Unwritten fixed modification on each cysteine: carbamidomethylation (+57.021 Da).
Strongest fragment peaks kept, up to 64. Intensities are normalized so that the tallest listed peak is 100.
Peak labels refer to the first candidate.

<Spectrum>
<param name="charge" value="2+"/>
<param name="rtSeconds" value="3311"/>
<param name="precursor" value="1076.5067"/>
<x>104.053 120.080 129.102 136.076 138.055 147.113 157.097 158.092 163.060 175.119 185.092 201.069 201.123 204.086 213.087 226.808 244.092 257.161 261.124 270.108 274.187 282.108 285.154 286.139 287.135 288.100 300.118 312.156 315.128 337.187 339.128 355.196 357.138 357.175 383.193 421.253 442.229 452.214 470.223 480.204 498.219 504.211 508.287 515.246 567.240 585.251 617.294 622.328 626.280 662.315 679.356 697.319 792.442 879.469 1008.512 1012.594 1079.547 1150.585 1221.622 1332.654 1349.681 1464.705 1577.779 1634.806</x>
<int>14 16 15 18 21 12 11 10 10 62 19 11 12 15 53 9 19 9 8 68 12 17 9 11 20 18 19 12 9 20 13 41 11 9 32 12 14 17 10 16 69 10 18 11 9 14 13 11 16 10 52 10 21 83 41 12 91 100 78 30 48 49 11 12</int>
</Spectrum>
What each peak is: {"y1 +R": 175.12, "y2 +V": 274.19, "y3 +F": 421.25, "y4 +S": 508.29, "y5 +N": 622.33, "y6 +G": 679.36, "y7 +L": 792.44, "y8 +S": 879.47, "y9 +E": 1008.51, "y10 +A": 1079.55, "y11 +A": 1150.59, "y12 +A": 1221.62, "y13 +Q": 1349.68, "y14 +D": 1464.71, "y15 +L": 1577.78, "y16 +G": 1634.81, "y1-NH3": 158.09, "y2-NH3": 257.16, "y13-NH3": 1332.65, "b2-H2O": 201.07, "b3-H2O": 288.10, "internal-SP-CO": 157.10, "internal-SP": 185.09, "internal-SL": 201.12, "internal-PD": 213.09, "internal-DQ": 244.09, "internal-PDG": 270.11, "internal-SPD-H2O": 282.11, "internal-LGN": 285.15, "internal-DGL": 286.14, "internal-SPD": 300.12, "internal-DQA": 315.13, "internal-SPDG": 357.14, "internal-LDQ": 357.18, "internal-PDGL": 383.19, "internal-PDGLD": 498.22, "internal-PDGLDQ": 626.28, "imm. M": 104.05, "imm. F": 120.08}
Sequence: MSSPDGLDQAAAESLGNSFVR
P(correct): 99%
Modifications: none
Chemical formula: C89H142N26O34S
Precursor mass error: +4.0 ppm
Bond coverage: 16 of 20
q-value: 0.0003

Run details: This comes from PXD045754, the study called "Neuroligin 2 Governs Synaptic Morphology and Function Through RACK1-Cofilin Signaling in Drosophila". The sample derives from Drosophila melanogaster. Recorded for this sample: extract: affinity pull-down. The protease used was trypsin. Acquisition details: instrument Q Exactive, fragmentation HCD.